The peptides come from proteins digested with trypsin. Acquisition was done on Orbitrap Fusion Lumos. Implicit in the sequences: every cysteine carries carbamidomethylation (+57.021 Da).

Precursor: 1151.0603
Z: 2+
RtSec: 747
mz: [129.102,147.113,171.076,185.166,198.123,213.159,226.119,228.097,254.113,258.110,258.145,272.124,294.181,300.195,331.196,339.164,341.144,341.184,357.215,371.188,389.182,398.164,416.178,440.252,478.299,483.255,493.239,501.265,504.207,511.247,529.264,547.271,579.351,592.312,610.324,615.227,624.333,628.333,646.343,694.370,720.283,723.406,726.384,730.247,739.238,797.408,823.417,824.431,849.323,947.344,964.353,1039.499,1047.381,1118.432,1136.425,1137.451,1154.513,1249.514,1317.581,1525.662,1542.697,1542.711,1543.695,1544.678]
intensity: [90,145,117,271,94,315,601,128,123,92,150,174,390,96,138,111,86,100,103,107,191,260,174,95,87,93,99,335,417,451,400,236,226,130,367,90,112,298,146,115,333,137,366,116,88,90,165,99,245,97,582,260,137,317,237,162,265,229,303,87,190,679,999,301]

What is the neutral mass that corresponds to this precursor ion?
2300.106 Da. Working: subtract the proton mass 1.00728 from the m/z, then multiply by 2.

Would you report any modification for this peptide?
None to report.

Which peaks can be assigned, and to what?
y1 147.113, y2 294.181, y4 478.299, y5 579.351, y6 694.370, y7 823.417, y9 1039.499, y10 1154.513, y11 1317.581, y13 1542.697, b2 213.159, b3 300.195, b7 646.343, y1-18 129.102, y13-17 1525.662, b7-18 628.333, a2 185.166, int SGI 258.145, int PQY 389.182, int PQYD 504.207, int PQYDTD 720.283

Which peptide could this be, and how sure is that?
  IVSTTSGIPQYDTDEDTAIFK: 0.99

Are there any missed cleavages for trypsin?
There are none.

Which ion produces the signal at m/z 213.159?
The peak at m/z 213.159 is b2: the first 2 residues (IV), charge 1+.

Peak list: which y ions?
y1, y2, y4, y5, y6, y7, y9, y10, y11 and y13.